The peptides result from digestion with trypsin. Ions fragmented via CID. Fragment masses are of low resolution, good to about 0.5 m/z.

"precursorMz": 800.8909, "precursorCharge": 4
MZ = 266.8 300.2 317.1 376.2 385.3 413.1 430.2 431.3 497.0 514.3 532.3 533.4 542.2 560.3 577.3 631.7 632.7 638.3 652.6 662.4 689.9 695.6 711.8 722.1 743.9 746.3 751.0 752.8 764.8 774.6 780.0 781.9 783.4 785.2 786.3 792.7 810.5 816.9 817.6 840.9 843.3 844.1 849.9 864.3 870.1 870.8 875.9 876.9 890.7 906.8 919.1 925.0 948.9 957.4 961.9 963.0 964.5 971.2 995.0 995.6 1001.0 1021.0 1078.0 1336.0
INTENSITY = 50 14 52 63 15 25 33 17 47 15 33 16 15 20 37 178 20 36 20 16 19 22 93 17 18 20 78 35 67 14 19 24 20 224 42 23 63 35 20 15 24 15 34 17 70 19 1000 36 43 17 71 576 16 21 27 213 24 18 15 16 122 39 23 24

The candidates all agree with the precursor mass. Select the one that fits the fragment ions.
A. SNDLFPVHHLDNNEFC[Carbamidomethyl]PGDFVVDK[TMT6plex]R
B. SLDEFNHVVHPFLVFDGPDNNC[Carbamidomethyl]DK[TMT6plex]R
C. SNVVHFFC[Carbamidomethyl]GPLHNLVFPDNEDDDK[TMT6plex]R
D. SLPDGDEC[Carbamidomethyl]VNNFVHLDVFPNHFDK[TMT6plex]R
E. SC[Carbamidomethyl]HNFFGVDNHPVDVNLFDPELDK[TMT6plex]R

A: SNDLFPVHHLDNNEFC[Carbamidomethyl]PGDFVVDK[TMT6plex]R. The b and y ion matches total 25 for A, 16 for B, 5 for C, 11 for D and 6 for E.

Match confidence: 99%
What each peak is: 266.8 (y(2)^2+); 317.1 (b(3)); 413.1 (b(4)-17); 430.2 (b(4)); 497.0 (y(6)^2+); 532.3 (y(2)); 577.3 (b(5)); 631.7 (y(9)^2+); 638.3 (b(11)^2+); 695.6 (b(12)^2+); 711.8 (y(10)^2+); 785.2 (y(11)^2+); 816.9 (b(14)^2+); 843.3 (y(19)^3+); 875.9 (y(20)^3+); 963.0 (y(14)^2+); 1001.0 (y(23)^3+); 1021.0 (y(15)^2+)